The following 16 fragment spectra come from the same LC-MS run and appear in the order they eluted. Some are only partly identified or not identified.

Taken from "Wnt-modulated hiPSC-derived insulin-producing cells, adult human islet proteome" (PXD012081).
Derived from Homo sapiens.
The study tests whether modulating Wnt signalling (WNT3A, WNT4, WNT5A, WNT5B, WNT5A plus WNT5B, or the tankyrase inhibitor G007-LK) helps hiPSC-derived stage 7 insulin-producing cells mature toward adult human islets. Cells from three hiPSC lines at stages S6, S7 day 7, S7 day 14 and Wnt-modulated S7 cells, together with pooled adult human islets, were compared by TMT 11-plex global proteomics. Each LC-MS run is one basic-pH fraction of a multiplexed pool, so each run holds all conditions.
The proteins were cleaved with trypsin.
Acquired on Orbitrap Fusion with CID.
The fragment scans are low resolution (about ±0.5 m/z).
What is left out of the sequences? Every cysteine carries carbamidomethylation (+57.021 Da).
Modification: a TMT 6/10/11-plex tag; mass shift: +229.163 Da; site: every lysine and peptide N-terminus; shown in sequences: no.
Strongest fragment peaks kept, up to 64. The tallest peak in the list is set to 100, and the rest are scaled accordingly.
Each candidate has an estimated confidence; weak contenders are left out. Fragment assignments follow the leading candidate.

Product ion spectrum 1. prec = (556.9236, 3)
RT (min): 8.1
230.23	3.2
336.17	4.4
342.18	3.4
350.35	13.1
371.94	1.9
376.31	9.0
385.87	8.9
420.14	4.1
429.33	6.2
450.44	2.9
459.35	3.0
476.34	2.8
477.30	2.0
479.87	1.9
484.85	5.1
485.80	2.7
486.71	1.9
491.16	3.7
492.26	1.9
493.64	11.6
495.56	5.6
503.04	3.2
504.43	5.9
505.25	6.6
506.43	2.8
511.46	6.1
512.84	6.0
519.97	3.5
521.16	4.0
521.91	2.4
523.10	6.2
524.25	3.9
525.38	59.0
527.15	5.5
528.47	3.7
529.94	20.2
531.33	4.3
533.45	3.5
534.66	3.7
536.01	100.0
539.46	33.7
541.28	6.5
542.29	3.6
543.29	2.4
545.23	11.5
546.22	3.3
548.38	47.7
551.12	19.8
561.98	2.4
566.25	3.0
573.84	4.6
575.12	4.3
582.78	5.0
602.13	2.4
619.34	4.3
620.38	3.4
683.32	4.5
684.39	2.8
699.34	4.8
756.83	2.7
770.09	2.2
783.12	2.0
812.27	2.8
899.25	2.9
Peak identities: 376.31 y1 +K, 683.32 y3 +CM(+15.99), 582.78 y8++, 505.25 b2 +CN(+0.98), 699.34 b4 +GH, 350.35 b4++, 385.87 b5++ +A, 493.64 b7++ +SE, 545.23 b3-NH3 or y7-H2O++, 551.12 prec-H2O+++, 506.43 b2 isotope
Suggested sequence: CN(+0.98)GHASECM(+15.99)K (98%)
Share of listed intensity explained: 18%

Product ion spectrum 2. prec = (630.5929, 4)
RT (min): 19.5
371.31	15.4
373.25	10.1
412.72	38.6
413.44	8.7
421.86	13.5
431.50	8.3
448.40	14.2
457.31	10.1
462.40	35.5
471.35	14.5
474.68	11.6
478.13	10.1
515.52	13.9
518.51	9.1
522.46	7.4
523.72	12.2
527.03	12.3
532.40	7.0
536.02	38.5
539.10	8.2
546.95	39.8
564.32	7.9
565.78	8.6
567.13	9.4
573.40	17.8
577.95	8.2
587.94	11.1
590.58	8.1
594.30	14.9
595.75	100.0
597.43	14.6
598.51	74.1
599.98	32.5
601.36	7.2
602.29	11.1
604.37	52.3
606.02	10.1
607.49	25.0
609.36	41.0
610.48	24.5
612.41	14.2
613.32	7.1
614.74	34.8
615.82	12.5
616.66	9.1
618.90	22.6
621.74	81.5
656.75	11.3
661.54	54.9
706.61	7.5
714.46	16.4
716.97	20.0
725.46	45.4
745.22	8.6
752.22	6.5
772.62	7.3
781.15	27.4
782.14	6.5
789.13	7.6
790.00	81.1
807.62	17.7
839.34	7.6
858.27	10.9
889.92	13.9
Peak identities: 431.50 y3++ +QKK, 518.51 y5++ +SS, 546.95 y6++ +G, 604.37 y7++ +N(+0.98), 661.54 y8++ +N, 725.46 y9++ +Q, 790.00 y10++ +E, 839.34 y11++ +V, 889.92 y12++ +T, 594.30 b3 +HNL, 371.31 b4++ +M(+15.99), 421.86 b5++ +T, 471.35 b6++ +V, 536.02 b7++ +E, 599.98 b8++ +Q, 656.75 b9++ +N, 714.46 b10++ +N(+0.98)
Suggested sequence: HNLM(+15.99)TVEQNN(+0.98)GSSQKK (98%)
Share of listed intensity explained: 35%

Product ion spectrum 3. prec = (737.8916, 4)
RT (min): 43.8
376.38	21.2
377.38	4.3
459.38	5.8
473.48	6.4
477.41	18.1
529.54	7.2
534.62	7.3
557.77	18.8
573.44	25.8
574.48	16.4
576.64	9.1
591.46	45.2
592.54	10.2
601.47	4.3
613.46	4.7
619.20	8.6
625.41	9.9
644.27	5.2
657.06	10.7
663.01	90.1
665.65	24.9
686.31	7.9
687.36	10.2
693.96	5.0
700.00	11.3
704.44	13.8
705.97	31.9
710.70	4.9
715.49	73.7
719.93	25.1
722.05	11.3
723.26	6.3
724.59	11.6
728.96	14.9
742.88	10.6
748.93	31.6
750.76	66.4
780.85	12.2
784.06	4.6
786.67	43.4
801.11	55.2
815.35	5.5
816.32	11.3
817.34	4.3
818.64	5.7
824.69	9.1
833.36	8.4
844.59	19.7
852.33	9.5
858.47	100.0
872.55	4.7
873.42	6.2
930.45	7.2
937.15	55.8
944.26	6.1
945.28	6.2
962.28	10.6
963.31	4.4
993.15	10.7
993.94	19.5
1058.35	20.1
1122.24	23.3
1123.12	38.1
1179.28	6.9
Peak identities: 376.38 y1 +K, 477.41 y2 +T, 591.46 y3 +N, 704.44 y4 +I, 833.36 y5 +E, 557.77 b9++, 601.47 b10++ +S, 665.65 b11++ +Q, 750.76 b13++ +VA, 801.11 b14++ +T, 844.59 b15++ +S, 937.15 b17++ +GQ, 993.94 b18++ +L, 1058.35 b19++ +E, 1179.28 b21++ +EI, 459.38 y2-H2O, 573.44 y3-H2O, 377.38 y1 isotope, 592.54 y3 isotope
Suggested sequence: ERPPSSSSGSQVATSGQLEEINTK isolated at M+1 (70%); or ERPPSSSSGSQ(+0.98)VATSGQLEEINTK (30%)

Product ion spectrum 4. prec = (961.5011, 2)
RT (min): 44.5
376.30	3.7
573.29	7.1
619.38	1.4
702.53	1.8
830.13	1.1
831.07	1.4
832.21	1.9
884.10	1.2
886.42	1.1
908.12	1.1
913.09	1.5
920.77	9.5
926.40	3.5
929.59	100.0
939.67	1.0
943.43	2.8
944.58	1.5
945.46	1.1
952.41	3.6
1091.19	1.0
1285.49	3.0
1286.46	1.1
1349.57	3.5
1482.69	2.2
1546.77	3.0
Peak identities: 376.30 y1 +K, 619.38 y3 +QN(+0.98), 1349.57 y9, 573.29 b3 +EVD, 1285.49 b9-H2O, 952.41 prec-H2O++
Suggested sequence: EVDEQM(+15.99)LNVQN(+0.98)K (80%); or EVDEQM(+15.99)LNVQ(+0.98)NK (15%)

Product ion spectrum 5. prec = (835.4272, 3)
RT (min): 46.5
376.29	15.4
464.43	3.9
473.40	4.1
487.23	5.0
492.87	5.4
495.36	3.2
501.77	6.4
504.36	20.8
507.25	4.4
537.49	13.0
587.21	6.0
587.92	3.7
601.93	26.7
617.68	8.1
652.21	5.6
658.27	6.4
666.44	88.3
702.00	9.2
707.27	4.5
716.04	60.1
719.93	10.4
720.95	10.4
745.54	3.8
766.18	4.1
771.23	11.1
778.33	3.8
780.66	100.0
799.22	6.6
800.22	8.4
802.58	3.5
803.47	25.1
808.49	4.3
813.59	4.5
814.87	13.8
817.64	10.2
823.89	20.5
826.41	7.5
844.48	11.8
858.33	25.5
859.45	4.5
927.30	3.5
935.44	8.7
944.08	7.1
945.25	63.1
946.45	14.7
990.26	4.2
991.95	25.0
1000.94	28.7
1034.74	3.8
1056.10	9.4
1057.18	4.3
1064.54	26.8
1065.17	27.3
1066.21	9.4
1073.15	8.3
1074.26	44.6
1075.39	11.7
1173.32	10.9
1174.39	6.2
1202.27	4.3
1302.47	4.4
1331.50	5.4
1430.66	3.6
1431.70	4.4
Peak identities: 376.29 y1 +K, 504.36 y2 +Q, 858.33 y6, 1074.26 y8 +ES, 1173.32 y9 +V, 587.21 y9++, 1302.47 y10 +E, 1431.70 y11 +E, 658.27 b4, 844.48 b6 +SV, 501.77 b8++ +TG, 1073.15 b9 +A, 1202.27 b10 +E, 601.93 b10++, 1331.50 b11 +E, 666.44 b11++, 1430.66 b12 +V, 823.89 b14++ +ES, 1000.94 b18++, 1065.17 b19++ +Q, 814.87 b14-H2O++, 935.44 b17-H2O++, 991.95 b18-H2O++, 537.49 b9++ or y8++, 716.04 y11++ or b12++, 771.23 b13-H2O++ or y13-H2O++, 780.66 y13++ or b13++, 945.25 y7 or b7, 859.45 y6 isotope, 1075.39 y8 isotope, 1174.39 y9 isotope
Suggested sequence: GHAYSVTGAEEVESN(-17.03)GSLQK (70%)

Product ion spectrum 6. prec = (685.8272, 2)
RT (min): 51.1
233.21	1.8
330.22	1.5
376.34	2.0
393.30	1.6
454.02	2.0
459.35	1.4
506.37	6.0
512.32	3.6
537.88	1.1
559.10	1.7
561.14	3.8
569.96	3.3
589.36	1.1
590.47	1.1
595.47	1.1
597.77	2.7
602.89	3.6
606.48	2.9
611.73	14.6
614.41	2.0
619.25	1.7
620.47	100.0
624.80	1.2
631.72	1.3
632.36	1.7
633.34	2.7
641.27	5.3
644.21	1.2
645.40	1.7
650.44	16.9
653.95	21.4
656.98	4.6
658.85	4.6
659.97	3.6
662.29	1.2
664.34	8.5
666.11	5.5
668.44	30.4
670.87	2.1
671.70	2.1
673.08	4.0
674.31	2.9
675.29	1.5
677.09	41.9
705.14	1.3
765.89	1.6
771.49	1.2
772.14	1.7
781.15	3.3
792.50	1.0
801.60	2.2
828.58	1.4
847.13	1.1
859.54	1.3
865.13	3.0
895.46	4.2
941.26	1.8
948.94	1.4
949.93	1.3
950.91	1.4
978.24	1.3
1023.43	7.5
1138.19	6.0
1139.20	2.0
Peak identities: 865.13 y7, 506.37 b2 +YI, 666.11 b3 +C, 781.15 b4 +D, 895.46 b5 +N, 1023.43 b6 +Q, 1138.19 b7 +D, 677.09 prec-H2O++, 1139.20 b7 isotope
Suggested sequence: YICDNQDTI (99%)
Share of listed intensity explained: 21%

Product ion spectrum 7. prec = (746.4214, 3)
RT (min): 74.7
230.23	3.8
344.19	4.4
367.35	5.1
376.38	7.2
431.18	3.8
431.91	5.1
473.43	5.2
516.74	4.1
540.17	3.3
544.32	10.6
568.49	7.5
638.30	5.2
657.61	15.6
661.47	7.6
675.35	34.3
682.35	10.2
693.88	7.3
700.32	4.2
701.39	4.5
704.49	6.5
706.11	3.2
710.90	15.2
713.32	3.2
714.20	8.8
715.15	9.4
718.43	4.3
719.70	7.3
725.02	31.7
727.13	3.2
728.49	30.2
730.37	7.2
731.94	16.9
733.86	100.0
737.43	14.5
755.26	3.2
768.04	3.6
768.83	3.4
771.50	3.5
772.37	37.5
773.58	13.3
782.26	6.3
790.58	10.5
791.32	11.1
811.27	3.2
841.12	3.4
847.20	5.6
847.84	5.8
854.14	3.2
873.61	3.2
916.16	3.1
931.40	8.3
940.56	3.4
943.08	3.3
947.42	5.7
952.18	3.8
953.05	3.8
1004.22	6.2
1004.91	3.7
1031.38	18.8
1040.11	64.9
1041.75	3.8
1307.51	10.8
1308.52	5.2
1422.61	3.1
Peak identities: 376.38 y1 +K, 367.35 y2++ +K, 431.91 y3++ +E, 568.49 y6++ +GSE, 661.47 y7++ +W, 791.32 y10++ +N(+0.98)GS, 847.84 y11++ +L, 344.19 b1 +N, 431.18 b2 +S, 544.32 b3 +L, 657.61 b4 +L, 772.37 b5 +N(+0.98), 931.40 b13++, 733.86 y9++ or y2
Suggested sequence: NSLLN(+0.98)GSWGSEEKK (90%); or NSLLNGSWGSEEKK isolated at M+1 (5%)
Share of listed intensity explained: 34%

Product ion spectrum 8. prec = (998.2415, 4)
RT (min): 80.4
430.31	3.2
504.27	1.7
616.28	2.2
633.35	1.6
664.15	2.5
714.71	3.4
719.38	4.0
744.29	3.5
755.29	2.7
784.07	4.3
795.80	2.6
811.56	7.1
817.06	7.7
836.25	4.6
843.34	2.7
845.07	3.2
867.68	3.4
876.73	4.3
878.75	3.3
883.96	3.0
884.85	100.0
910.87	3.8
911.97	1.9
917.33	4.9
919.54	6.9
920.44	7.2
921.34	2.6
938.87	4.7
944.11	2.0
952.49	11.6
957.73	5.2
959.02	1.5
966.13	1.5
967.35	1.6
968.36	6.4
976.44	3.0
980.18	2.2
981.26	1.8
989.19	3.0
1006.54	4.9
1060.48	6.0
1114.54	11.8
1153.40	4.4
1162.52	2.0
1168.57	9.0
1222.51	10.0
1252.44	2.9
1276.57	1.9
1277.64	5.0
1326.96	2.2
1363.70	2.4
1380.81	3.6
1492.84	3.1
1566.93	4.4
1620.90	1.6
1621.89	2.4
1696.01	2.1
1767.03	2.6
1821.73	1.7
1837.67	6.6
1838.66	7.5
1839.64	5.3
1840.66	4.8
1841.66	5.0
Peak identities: 1006.54 y6, 1060.48 y16++, 616.28 y3-H2O
Suggested sequence: NSWIQIIQDTINTLN(+0.98)RDEDEGIPSENEEEK isolated at M+1 (20%); or NSWIQIIQDTINTLNRDEDEGIPSEN(+0.98)EEEK isolated at M+1 (10%)

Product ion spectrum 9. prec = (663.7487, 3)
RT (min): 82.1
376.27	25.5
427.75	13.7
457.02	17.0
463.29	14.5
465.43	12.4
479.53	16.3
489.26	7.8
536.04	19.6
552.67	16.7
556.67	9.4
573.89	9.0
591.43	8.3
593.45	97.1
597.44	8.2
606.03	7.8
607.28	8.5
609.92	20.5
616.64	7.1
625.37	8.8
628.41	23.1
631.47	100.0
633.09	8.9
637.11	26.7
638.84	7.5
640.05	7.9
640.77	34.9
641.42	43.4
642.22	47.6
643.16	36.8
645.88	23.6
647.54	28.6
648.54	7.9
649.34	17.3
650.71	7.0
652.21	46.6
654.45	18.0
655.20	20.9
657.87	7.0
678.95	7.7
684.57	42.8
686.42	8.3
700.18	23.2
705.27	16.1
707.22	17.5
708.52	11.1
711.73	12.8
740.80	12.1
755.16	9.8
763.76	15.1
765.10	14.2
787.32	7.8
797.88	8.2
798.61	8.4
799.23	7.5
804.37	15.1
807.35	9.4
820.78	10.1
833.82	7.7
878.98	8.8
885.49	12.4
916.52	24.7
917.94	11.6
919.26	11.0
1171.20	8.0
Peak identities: 376.27 y1 +K, 463.29 y2 +S, 591.43 y3 +Q, 705.27 y4 +N, 804.37 y5 +V, 919.26 y6 +D, 616.64 y9++ +SLI, 479.53 b5++, 536.04 b6++ +I, 593.45 b7++ +D, 763.76 b10++ +VNQ, 807.35 b11++ +S, 787.32 y5-NH3, 798.61 b11-H2O++, 700.18 b9++ or b2, 657.87 prec-H2O+++
Suggested sequence: KIGSLIDVNQSK (99%)
Share of listed intensity explained: 25%

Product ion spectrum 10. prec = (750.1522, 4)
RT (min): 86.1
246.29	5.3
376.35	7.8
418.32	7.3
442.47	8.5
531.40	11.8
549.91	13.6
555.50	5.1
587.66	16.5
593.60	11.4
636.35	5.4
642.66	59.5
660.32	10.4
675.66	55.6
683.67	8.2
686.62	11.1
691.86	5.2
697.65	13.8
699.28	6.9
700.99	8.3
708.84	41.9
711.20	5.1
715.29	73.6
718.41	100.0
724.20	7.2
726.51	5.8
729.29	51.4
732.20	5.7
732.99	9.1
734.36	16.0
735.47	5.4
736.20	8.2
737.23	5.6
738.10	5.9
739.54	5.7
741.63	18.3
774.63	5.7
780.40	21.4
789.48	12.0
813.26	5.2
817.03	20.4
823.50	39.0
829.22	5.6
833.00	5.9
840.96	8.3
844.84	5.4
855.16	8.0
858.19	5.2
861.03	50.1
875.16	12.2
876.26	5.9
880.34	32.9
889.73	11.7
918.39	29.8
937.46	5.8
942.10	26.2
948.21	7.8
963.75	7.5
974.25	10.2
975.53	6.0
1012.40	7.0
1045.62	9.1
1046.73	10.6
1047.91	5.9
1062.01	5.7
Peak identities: 246.29 y2 +AR, 418.32 y4 +GD, 531.40 y5 +I, 660.32 y6 +E, 711.20 y13++, 587.66 b1 +K, 555.50 b6++, 789.48 b11++, 833.00 b12++ +S, 889.73 b13++ +I, 593.60 b13+++, 642.66 b14+++ +M(+15.99), 675.66 b15+++ +V, 708.84 b16+++ +V, 823.50 b19+++ +QSE, 861.03 b20+++ +I, 918.39 b22+++ +GD, 942.10 b23+++ +A
Suggested sequence: KN(+0.98)GNHVANSPVSIM(+15.99)VVQSEIGDAR (65%); or KNGN(+0.98)HVANSPVSIM(+15.99)VVQSEIGDAR (20%); or KNGNHVAN(+0.98)SPVSIM(+15.99)VVQSEIGDAR (10%)

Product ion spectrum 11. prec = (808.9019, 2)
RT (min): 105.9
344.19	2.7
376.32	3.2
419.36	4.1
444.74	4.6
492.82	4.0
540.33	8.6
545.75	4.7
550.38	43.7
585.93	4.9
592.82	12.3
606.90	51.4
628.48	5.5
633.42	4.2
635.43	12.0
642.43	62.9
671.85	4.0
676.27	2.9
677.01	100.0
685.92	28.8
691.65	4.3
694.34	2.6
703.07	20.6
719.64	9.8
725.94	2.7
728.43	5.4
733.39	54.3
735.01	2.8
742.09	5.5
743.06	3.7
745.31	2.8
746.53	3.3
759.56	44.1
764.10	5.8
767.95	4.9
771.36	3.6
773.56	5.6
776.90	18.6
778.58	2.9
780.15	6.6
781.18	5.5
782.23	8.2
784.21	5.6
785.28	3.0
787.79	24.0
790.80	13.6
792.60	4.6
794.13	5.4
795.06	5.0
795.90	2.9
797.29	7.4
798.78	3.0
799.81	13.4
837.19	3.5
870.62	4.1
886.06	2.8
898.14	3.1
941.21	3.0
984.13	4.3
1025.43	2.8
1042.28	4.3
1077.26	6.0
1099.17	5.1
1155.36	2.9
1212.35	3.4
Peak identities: 780.15 y7, 1077.26 y9 +HC, 344.19 b1 +N, 540.33 b3 +PV, 677.01 b4 +H, 837.19 b5 +C, 550.38 b7++ +FD, 1212.35 b8 +L, 606.90 b8++, 642.43 b9++ +A, 685.92 b10++ +S, 733.39 b11-H2O++, 799.81 prec-H2O++
Suggested sequence: NPVHCFDLASLD (99%)
Share of listed intensity explained: 53%

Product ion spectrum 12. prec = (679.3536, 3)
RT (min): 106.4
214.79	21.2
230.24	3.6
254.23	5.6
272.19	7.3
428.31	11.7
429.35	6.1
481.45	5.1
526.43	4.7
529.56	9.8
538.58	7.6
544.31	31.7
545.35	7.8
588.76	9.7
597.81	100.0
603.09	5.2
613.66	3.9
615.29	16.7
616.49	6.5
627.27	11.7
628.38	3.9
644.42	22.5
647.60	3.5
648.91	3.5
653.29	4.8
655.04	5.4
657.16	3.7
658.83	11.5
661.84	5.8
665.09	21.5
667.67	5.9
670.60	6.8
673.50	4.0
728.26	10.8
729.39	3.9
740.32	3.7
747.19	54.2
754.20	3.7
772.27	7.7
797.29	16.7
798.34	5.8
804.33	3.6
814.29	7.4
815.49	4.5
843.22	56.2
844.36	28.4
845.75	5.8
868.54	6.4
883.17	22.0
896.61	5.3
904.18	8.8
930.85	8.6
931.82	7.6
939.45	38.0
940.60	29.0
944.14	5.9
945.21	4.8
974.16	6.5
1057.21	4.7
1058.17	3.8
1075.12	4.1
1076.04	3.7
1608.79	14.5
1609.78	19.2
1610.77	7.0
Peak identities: 272.19 y2 +PR, 428.31 y3 +R, 214.79 y3++, 644.42 y5 +TD, 481.45 y8++ +FGL, 655.04 y11++ +DMT, 747.19 y13++ +AL, 804.33 y14++ +D, 868.54 y15++ +Q, 544.31 b3 +AQD, 615.29 b4 +A, 1608.79 b13, 883.17 b14++ +R, 254.23 y2-H2O, 627.27 y5-NH3, 740.32 y6-NH3, 529.56 b8-H2O++, 588.76 y10-NH3++ or y10-H2O++, 545.35 b3 isotope, 628.38 y5-NH3 isotope
Suggested sequence: AQDALDMTFGLTDRPR (99%)
Share of listed intensity explained: 35%

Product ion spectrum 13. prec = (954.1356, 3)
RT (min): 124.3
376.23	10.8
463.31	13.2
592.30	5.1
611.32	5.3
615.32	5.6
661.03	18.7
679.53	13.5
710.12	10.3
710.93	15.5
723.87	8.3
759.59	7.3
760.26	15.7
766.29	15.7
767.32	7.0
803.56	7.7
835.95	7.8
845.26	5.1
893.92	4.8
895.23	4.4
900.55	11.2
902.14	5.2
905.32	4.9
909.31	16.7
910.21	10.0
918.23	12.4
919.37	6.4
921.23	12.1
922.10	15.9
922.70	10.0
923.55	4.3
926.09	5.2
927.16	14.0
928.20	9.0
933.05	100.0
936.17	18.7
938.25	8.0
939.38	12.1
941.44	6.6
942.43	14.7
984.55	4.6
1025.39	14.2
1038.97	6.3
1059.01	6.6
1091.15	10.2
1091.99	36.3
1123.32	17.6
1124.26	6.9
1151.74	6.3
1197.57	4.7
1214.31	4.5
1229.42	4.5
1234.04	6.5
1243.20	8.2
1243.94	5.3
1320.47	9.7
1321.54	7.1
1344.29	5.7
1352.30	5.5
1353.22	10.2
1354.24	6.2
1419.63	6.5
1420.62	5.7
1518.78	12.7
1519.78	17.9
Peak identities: 376.23 y1 +K, 463.31 y2 +S, 592.30 y3 +E, 679.53 y4 +S, 766.29 y5 +S, 1025.39 y7 +MQ, 902.14 y14++, 1320.47 b9, 661.03 b9++, 1419.63 b10 +V, 1518.78 b11 +V, 760.26 b11++, 803.56 b12++ +S, 918.23 b14++ +TE, 1091.99 b17++ +MQS, 1243.20 b20++ +SES, 1038.97 b16-H2O++, 1234.04 b20-H2O++, 767.32 y5 isotope, 1321.54 b9 isotope, 1420.62 b10 isotope
Suggested sequence: VVCEPEDYVVVSTEMQSSESK (90%)
Share of listed intensity explained: 34%

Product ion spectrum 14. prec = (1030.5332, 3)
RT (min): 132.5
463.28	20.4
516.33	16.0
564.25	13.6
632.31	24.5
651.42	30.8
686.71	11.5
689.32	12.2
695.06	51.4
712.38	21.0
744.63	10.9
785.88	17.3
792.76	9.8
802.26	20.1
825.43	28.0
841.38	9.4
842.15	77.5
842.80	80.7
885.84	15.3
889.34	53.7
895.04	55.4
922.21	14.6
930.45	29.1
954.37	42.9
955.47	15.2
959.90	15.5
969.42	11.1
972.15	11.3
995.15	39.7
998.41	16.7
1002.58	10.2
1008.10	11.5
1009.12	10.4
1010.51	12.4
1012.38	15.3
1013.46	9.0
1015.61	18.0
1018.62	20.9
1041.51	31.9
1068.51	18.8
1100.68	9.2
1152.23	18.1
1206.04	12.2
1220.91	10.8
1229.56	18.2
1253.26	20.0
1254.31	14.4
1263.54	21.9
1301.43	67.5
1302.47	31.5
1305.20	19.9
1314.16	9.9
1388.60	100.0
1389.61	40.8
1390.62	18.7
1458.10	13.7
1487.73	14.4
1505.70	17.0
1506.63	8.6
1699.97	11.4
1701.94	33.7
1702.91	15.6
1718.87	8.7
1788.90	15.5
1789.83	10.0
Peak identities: 463.28 y2 +SK, 889.34 y6, 1388.60 y11, 695.06 y11++, 802.26 y13++ +TI, 1068.51 y18++, 516.33 b4, 712.38 b6 +PV, 825.43 b7 +I, 954.37 b8 +E, 1041.51 b9 +S, 1487.73 b13, 744.63 b13++, 1701.94 b15 +TI, 1008.10 b18++ +SPE, 785.88 b14-H2O++, 1305.20 b24-H2O++, 651.42 y10++ or b11++, 885.84 b16-H2O++ or y15-H2O++, 895.04 y15++ or b16++, 1301.43 y10 or b11, 1314.16 b24++ or y23-H2O++, 1788.90 y15 or b16, 955.47 b8 isotope, 1389.61 y11 isotope, 1702.91 b15 isotope
Suggested sequence: GTGAPVIESPYGETISPEDAPESISK (90%)
Share of listed intensity explained: 52%

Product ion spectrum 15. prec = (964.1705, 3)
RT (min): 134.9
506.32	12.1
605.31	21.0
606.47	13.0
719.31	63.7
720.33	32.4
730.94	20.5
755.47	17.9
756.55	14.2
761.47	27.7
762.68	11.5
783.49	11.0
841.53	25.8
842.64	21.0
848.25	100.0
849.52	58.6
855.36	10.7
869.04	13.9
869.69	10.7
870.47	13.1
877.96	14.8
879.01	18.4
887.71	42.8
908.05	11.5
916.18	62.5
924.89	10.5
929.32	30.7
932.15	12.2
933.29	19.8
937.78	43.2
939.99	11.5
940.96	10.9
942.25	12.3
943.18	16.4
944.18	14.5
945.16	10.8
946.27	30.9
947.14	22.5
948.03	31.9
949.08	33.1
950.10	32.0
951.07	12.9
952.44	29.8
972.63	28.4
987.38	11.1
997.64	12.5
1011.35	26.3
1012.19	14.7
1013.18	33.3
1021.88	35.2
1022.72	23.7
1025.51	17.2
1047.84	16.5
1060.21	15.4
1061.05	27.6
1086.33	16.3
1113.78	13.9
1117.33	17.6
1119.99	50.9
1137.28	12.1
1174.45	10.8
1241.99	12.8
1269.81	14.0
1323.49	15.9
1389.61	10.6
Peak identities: 719.31 y6, 848.25 y7 +E, 506.32 b2 +YL, 605.31 b3 +V, 761.47 b5 +GV, 1174.45 b9, 1389.61 b11 +SQ, 730.94 b12++ +A, 887.71 b15++ +GQQ, 972.63 b17++ +GL, 1323.49 b23++, 916.18 y17++ or b16++, 1013.18 b18-H2O++ or y19-H2O++, 1021.88 y19++ or b18++, 720.33 y6 isotope
Suggested sequence: YLVGVSDPNSQAGQQGLVEPTQFAR (90%)
Share of listed intensity explained: 35%

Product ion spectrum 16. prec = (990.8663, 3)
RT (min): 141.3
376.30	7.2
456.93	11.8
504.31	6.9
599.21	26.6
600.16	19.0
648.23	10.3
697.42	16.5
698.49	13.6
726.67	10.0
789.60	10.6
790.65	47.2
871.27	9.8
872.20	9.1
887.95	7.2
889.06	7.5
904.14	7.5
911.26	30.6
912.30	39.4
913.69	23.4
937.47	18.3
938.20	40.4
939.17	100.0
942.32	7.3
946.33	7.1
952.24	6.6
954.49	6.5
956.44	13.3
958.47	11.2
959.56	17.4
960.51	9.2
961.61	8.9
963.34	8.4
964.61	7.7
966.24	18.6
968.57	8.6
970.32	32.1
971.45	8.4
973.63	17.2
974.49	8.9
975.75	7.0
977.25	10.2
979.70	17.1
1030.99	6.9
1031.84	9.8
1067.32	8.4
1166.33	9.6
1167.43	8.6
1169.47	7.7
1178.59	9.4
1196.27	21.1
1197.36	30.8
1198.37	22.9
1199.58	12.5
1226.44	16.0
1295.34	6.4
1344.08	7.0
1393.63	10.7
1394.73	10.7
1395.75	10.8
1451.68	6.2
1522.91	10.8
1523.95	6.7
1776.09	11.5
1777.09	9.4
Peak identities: 911.26 y8, 789.60 y15++, 871.27 b8, 968.57 b9 +P, 1393.63 b14, 697.42 b14++, 887.95 b18++, 1030.99 b21++ +PGM, 1178.59 y11-H2O, 1394.73 b14 isotope
Suggested sequence: AVQGGGATPVVGAVQGPVPGMPPMTQAPR(+14.02) (35%)